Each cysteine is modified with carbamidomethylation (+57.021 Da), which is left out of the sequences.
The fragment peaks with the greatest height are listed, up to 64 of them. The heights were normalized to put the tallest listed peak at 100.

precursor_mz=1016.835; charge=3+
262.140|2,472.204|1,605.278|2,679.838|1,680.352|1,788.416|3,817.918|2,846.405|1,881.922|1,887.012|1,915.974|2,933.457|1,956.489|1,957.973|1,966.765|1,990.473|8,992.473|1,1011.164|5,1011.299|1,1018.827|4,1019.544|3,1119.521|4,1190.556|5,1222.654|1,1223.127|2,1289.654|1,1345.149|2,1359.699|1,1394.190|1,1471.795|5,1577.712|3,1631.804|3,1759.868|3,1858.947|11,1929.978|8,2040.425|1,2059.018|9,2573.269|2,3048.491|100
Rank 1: KTFPTVNPSTGEVICQVAEGNK(+86.04)EDVDK (confidence 40%)
Measured neutral mass: 3047.483 Da
Peak identities: 262.14 -> y2, 472.20 -> internal PSTGE, 605.28 -> y5, 679.84 -> b13++, 788.42 -> b7, 933.46 -> y7, 956.49 -> b18-H2O++, 990.47 -> y8, 1011.16 -> prec-NH3+++, 1119.52 -> y9, 1190.56 -> y10, 1394.19 -> b25++, 1471.80 -> b14, 1577.71 -> y13, 1631.80 -> b15, 1759.87 -> b16, 1858.95 -> b17, 1929.98 -> b18, 2059.02 -> b19, 2573.27 -> b23, 3048.49 -> prec

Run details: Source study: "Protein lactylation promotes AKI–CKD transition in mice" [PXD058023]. The sample was prepared from Mus musculus. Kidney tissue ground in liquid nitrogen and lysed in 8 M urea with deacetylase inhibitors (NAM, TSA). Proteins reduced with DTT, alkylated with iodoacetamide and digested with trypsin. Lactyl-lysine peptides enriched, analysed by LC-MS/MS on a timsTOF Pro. Sample details: material: kidney. The proteins had been digested by trypsin. The mass spectrometer used for acquisition was timsTOF Pro. The software merged each recognised isotope cluster into one peak at charge 1.